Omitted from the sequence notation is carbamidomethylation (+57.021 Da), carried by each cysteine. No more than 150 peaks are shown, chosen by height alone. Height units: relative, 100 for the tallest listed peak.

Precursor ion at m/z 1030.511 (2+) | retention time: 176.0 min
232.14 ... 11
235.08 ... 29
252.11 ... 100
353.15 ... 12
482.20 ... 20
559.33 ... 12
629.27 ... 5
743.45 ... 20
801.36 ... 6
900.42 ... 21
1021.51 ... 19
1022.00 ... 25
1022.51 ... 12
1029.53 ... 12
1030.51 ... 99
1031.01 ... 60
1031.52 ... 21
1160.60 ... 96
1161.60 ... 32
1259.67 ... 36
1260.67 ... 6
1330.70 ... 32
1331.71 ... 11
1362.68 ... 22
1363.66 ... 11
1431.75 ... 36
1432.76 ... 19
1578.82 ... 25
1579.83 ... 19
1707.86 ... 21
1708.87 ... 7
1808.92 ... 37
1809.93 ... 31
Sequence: NHTEFTAVGSTGDWILVGR (confidence 99%)
Modified residues: none; Taxon: Pseudomonas putida; Order not shown by the fragments: N1-H2, G9-D13, W14-V17, G18-R19
Annotated peaks: y2 +GR at 232.14; y6 at 743.45; y11 at 1160.60; y12 +V at 1259.67; y13 +A at 1330.70; y14 +T at 1431.75; y15 +F at 1578.82; y16 +E at 1707.86; y17 +T at 1808.92; b2 +NH at 252.11; b3 +T at 353.15; b4 +E at 482.20; b5 +F at 629.27; b7 +TA at 801.36; b8 +V at 900.42; b2-NH3 at 235.08; precursor-H2O(2+) at 1021.51; precursor(2+) at 1030.51; precursor-H2O(2+) isotope at 1022.00; precursor-H2O(2+) 2nd isotope at 1022.51; precursor(2+) isotope at 1031.01; precursor(2+) 2nd isotope at 1031.52; y11 isotope at 1161.60; y12 isotope at 1260.67; y13 isotope at 1331.71; y14 isotope at 1432.76; y15 isotope at 1579.83; y16 isotope at 1708.87; y17 isotope at 1809.93

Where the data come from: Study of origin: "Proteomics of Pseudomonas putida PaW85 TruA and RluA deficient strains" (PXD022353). The sample was obtained from Pseudomonas putida KT2440. Experimental condition: strain: PaW85 (KT2440 isogenic); material: whole cells; genotype: rluA deletion; medium: M9 glucose + casamino acids; time: mid-log phase. The digesting enzyme was trypsin. Spectra from LTQ Orbitrap XL.